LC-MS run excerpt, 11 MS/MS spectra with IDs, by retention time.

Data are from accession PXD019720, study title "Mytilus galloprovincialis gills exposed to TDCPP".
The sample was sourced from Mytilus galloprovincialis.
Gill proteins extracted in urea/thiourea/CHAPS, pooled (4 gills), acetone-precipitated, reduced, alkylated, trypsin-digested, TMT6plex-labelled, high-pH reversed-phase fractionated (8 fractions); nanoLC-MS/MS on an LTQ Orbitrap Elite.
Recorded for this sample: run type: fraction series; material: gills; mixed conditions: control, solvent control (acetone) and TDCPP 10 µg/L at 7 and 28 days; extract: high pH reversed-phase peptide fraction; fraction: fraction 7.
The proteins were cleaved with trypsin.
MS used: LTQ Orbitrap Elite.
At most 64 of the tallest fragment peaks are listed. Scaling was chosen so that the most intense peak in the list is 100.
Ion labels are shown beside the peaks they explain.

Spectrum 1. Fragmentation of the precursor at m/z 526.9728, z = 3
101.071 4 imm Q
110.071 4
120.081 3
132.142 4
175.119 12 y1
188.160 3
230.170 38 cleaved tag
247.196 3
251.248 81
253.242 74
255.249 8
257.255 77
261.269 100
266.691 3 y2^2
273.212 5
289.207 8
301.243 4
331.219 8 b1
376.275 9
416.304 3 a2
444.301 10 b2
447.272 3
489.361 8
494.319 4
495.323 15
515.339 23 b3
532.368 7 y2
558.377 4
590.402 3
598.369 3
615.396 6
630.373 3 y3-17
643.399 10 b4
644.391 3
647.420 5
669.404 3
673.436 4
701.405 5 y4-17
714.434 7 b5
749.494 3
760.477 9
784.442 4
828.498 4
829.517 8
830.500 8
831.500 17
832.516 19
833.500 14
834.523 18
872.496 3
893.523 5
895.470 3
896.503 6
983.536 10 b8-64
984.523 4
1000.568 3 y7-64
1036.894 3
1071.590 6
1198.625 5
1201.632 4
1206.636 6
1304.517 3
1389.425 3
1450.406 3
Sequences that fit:
#1 [TMT6plex]-TIAQAM[Oxidation]ADK[TMT6plex]R - 90%
Monoisotopic mass: 1577.8965 Da | Cleavages seen: 7 of 9 | Neutral mass: 1577.897 Da

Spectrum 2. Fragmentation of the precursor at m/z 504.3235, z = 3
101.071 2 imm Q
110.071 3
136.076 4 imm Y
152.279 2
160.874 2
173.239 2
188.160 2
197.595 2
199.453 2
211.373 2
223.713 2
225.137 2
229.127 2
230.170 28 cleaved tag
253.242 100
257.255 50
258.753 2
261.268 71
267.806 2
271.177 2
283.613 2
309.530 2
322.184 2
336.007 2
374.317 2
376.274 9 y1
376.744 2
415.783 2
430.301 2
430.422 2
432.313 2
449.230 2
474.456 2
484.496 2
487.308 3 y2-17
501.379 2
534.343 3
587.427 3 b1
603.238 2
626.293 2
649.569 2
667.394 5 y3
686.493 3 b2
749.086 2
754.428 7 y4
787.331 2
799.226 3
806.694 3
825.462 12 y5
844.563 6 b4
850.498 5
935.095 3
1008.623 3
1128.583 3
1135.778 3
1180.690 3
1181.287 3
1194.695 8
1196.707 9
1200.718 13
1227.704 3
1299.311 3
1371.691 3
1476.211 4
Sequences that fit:
#1 [TMT6plex]-K[TMT6plex]VASYQK[TMT6plex] - 90%
Monoisotopic mass: 1509.9487 Da | Cleavages seen: 5 of 6 | Neutral mass: 1509.949 Da

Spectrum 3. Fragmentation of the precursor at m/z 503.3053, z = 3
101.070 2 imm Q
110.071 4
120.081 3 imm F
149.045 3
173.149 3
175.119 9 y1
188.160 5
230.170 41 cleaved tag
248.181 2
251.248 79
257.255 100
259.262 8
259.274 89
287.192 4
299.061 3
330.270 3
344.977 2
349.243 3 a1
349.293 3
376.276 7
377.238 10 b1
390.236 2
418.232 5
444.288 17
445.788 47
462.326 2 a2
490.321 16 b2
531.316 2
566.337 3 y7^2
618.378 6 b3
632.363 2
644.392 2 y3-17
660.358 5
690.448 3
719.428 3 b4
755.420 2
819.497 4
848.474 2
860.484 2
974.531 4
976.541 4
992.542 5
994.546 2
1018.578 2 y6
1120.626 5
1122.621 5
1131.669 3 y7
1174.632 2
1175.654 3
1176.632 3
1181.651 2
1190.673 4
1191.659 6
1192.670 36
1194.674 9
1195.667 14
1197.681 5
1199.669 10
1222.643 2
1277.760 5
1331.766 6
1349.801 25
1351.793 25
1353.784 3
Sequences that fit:
#1 [TMT6plex]-FIQTQEK[TMT6plex]R - 90%
Monoisotopic mass: 1506.8924 Da | Cleavages seen: 5 of 7 | Neutral mass: 1506.894 Da

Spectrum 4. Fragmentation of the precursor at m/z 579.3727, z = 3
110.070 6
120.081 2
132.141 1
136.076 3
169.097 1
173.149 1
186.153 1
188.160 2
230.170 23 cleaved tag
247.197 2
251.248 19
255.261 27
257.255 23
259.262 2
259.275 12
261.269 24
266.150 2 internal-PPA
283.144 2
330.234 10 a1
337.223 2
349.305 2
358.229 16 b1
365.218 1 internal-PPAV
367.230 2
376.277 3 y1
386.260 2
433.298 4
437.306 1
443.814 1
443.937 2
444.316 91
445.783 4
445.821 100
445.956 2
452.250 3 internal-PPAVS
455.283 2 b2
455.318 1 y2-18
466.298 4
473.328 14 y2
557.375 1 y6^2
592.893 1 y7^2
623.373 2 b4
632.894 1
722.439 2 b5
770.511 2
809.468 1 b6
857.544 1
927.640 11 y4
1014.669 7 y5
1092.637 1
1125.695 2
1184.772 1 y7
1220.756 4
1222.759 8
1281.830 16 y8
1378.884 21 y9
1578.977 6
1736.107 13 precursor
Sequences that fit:
#1 [TMT6plex]-QPPAVSPK[TMT6plex]PK[TMT6plex] - 99%
Monoisotopic mass: 1735.0965 Da | Cleavages seen: 8 of 9 | Neutral mass: 1735.096 Da

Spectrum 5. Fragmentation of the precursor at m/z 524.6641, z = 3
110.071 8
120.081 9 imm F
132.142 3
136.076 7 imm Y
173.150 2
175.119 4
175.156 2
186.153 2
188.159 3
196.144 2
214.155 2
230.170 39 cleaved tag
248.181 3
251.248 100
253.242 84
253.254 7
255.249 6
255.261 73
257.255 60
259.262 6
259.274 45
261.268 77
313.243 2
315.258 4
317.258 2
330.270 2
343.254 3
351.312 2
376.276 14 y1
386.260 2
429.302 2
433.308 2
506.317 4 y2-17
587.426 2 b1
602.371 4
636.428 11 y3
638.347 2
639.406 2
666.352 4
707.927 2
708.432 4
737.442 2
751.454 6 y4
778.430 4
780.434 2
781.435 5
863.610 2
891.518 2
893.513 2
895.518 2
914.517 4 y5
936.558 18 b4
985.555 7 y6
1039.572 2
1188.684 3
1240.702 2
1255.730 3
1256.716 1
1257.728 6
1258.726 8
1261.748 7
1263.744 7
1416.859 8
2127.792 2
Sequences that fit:
#1 [TMT6plex]-K[TMT6plex]AYDLFK[TMT6plex] - 90%
Monoisotopic mass: 1570.9691 Da | Cleavages seen: 5 of 6 | Neutral mass: 1570.970 Da

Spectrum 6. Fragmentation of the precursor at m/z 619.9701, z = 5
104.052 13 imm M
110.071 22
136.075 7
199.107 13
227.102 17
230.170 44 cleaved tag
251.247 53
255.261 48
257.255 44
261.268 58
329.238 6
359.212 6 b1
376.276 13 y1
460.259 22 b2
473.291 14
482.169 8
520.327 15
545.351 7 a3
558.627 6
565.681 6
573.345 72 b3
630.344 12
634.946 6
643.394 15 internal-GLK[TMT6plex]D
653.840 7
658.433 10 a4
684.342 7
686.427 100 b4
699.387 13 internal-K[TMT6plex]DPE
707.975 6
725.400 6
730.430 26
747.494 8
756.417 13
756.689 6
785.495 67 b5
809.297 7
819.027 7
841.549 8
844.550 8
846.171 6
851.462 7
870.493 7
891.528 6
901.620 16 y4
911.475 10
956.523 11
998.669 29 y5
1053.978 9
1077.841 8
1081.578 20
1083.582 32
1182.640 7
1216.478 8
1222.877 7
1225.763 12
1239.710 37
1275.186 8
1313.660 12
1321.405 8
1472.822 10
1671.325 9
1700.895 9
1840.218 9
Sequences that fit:
#1 [TMT6plex]-ETLLVMSGLK[TMT6plex]DPEPEPPAK[TMT6plex]K[TMT6plex] - 90%
Monoisotopic mass: 3094.8123 Da | Cleavages seen: 8 of 19 | Neutral mass: 3094.814 Da

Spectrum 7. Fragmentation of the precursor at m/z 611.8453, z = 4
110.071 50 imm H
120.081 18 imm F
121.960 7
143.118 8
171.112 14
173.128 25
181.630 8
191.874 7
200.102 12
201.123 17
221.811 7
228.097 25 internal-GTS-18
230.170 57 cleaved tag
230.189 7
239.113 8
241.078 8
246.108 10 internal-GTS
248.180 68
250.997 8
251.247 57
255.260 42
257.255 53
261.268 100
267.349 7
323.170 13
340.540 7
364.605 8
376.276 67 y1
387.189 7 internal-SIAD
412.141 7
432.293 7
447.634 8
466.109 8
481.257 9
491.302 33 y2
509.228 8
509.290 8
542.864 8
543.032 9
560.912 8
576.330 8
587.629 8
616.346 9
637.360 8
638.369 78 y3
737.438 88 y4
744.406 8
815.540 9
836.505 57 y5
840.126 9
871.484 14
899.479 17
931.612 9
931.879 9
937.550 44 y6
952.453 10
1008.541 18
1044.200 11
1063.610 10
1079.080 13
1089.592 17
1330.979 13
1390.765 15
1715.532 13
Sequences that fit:
#1 [TMT6plex]-LGTSIADISPWHTVVFDK[TMT6plex] - 90%
Monoisotopic mass: 2443.3517 Da | Cleavages seen: 6 of 17 | Neutral mass: 2443.352 Da

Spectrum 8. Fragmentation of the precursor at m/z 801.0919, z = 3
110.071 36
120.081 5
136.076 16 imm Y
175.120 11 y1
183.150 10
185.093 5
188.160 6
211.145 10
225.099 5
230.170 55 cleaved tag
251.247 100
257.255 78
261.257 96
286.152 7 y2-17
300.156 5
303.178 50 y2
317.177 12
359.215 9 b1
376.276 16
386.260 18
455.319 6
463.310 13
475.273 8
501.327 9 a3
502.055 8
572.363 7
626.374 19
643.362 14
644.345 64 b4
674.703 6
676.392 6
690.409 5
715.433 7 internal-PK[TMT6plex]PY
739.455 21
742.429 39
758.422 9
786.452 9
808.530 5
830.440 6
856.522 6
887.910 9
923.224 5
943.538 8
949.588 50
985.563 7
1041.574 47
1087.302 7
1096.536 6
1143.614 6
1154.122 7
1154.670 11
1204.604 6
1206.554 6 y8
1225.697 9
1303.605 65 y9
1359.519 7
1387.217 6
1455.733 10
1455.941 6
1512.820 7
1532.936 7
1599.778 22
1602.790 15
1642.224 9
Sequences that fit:
#1 [TMT6plex]-EGIDPK[TMT6plex]PYYWYLDQR - 90%
Monoisotopic mass: 2400.2520 Da | Cleavages seen: 6 of 14 | Neutral mass: 2400.254 Da
Probable co-eluting peptide: [TMT6plex]-GTSPAVLEGIASHPILYSK[TMT6plex], charge 3, m/z 800.13; its peaks: 376.276 y1; 463.310 y2; 475.273 b3; 626.374 y3; 643.362 b5; 739.455 y4; 742.429 b6; 949.588 y6; 1041.574 b9; 1154.670 b10; 1225.697 b11

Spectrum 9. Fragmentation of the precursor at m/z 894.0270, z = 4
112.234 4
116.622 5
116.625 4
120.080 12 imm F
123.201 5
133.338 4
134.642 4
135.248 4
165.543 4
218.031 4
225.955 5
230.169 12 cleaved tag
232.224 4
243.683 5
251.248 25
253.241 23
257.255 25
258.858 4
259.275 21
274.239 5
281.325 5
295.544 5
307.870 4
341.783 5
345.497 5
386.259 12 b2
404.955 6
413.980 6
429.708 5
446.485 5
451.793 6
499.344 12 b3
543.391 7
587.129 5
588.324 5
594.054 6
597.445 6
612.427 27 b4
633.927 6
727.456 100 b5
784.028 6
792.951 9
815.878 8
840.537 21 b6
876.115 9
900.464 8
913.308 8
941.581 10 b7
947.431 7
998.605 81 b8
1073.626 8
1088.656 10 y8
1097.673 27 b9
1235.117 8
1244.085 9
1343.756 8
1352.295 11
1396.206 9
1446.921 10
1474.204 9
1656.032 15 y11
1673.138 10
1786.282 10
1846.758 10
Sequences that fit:
#1 [TMT6plex]-GVLLDITGVLFESGASEPIK[TMT6plex]GSVEAIK[TMT6plex]R - 90%
Monoisotopic mass: 3572.0798 Da | Cleavages seen: 10 of 27 | Neutral mass: 3572.079 Da

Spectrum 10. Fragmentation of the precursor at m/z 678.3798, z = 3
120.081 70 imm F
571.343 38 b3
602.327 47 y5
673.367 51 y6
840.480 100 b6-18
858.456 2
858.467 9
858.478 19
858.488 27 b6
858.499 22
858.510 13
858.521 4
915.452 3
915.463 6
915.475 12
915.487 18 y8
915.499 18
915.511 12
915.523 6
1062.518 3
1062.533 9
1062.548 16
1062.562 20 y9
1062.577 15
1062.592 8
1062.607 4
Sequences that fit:
#1 [TMT6plex]-NVQSLSIFELAAELNR - 90%
Monoisotopic mass: 2032.1156 Da | Cleavages seen: 6 of 15 | Neutral mass: 2032.118 Da

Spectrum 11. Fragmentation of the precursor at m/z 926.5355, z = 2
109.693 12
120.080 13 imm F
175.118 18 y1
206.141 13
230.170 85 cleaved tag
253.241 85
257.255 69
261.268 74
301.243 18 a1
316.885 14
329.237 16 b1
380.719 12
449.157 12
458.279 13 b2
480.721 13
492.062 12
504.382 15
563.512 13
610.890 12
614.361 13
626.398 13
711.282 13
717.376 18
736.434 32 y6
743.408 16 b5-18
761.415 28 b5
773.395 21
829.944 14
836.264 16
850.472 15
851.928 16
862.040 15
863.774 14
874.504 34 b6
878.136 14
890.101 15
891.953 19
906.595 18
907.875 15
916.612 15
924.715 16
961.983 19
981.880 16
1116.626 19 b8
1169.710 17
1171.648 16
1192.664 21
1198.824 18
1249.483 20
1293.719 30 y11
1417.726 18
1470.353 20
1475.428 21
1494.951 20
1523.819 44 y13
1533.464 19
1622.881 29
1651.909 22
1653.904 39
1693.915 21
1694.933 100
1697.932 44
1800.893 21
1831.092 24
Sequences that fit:
#1 [TMT6plex]-VETTTLIEFITTVR - 99%
Monoisotopic mass: 1851.0556 Da | Cleavages seen: 7 of 13 | Neutral mass: 1851.056 Da